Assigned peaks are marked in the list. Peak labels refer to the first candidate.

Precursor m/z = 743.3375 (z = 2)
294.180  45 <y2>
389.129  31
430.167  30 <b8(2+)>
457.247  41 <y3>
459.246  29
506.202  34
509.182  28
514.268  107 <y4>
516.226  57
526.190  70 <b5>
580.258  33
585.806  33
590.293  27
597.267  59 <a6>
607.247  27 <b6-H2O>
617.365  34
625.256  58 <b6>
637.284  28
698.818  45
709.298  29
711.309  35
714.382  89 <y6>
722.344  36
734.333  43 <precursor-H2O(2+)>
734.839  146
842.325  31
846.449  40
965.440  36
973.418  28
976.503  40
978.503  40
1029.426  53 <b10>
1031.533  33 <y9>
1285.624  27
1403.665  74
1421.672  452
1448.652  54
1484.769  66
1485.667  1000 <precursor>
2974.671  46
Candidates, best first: {"HSDDAVM(+15.99)SLGYFK": "99%"}
Precursor error: -0.1 ppm | Share of listed intensity explained: 51% | Backbone bonds with an ion: 8 of 12 | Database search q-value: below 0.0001 | Source protein: Membrane glycoprotein spo14 (spo14, Q10659) | Stretches of unproven order: H1-D4, F12-K13

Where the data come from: The sample comes from Schizosaccharomyces pombe 927. Conditions of this sample: material: mitochondria; extract: anti-cMyc immunoprecipitate. Cleaved with trypsin. Instrument: timsTOF Pro.